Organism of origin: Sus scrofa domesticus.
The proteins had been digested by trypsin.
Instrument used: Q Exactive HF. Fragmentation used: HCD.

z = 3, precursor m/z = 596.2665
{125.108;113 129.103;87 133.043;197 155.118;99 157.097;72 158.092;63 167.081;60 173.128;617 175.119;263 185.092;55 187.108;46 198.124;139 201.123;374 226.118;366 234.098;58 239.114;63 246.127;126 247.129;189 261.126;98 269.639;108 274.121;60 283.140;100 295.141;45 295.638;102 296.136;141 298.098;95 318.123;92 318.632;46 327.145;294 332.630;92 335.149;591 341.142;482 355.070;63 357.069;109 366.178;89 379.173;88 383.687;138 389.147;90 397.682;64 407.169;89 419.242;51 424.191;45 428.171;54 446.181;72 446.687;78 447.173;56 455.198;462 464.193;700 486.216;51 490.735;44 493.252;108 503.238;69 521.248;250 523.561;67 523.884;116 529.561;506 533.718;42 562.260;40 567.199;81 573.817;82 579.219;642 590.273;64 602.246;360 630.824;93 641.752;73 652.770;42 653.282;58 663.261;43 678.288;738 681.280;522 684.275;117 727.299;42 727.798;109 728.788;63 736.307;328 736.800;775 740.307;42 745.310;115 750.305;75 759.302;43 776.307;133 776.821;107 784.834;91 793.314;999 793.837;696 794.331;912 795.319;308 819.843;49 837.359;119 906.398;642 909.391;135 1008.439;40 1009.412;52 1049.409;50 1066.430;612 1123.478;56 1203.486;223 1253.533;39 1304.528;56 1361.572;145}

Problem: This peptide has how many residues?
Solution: It contains 15 residues.

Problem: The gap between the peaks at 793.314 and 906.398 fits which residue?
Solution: Between the peaks lies a gap of 113.084, matching leucine or isoleucine (L/I), for which the residue mass is 113.084.

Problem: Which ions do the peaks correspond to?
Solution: [(175.12, "y1"), (335.15, "y2"), (464.19, "y3"), (579.22, "y4"), (678.29, "y5"), (793.31, "y6"), (906.40, "y7"), (1066.43, "y8"), (533.72, "y8^2+"), (1203.49, "y9"), (602.25, "y9^2+"), (1304.53, "y10"), (652.77, "y10^2+"), (681.28, "y11^2+"), (745.31, "y12^2+"), (793.84, "y13^2+"), (529.56, "y13^3+"), (837.36, "y14^2+"), (201.12, "b2"), (158.09, "y1-17"), (318.12, "y2-17"), (446.18, "y3-18"), (1049.41, "y8-17"), (736.31, "y12-18^2+"), (736.80, "y12-17^2+"), (784.83, "y13-18^2+"), (173.13, "a2"), (157.10, "int SP-28"), (167.08, "int SP-18"), (185.09, "int SP"), (198.12, "int PQ-28"), (226.12, "int PQ"), (239.11, "int TH"), (246.13, "int C(cam)L-28"), (274.12, "int C(cam)L"), (283.14, "int PQG"), (296.14, "int GTH"), (298.10, "int HC(cam)"), (389.15, "int C(cam)LD"), (424.19, "int QGTH"), (521.25, "int PQGTH"), (133.04, "imm(C(cam))")]

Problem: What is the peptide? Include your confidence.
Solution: LSPQGTHC(cam)LDVDEC(cam)R (99%)